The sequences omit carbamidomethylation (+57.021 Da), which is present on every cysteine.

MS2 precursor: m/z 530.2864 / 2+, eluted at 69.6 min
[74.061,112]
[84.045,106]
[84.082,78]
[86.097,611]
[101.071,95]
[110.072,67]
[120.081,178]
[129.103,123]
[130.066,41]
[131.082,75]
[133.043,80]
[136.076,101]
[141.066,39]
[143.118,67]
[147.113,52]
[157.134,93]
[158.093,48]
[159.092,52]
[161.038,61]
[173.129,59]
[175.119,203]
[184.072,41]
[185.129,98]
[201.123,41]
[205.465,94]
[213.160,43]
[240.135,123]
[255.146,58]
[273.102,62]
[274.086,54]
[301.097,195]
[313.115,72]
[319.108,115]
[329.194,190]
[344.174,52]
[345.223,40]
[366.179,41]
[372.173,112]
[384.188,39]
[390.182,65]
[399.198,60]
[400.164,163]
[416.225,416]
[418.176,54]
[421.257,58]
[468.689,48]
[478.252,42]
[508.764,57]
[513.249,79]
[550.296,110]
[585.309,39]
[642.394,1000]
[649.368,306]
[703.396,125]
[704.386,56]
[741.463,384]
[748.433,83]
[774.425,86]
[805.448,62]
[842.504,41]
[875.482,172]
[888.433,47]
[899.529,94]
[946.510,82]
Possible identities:
#1 CGTVLLSGPR 0.99
Mods: only the fixed ones; Chemical formula: C44H78N14O14S; Monoisotopic mass: 1058.5543 Da; Precursor error: +3.8 ppm; Matched intensity: 55%; Bond coverage: 7 of 9; Measured neutral mass: 1058.558 Da; Peptide ends: one end was not made by the enzyme; Residues whose order the peaks leave open: G8-P9
Ions assigned: 74.061 (imm. T), 86.097 (imm. L/I), 133.043 (a1), 158.093 (y1-17), 173.129 (int(TV-28)), 175.119 (y1), 201.123 (int(TV)), 213.160 (int(VL)), 255.146 (y2-17), 301.097 (b3-18), 319.108 (b3), 329.194 (y3), 390.182 (a4), 399.198 (y4-17), 400.164 (b4-18), 416.225 (y4), 418.176 (b4), 513.249 (b5-18), 642.394 (y6), 741.463 (y7), 842.504 (y8), 899.529 (y9)

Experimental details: Sample from Homo sapiens. Experimental condition: material: cells; extract: anti-Flag immunoprecipitation. Cleaved with trypsin. The measurements used Q Exactive HF as the mass spectrometer and HCD for fragmentation.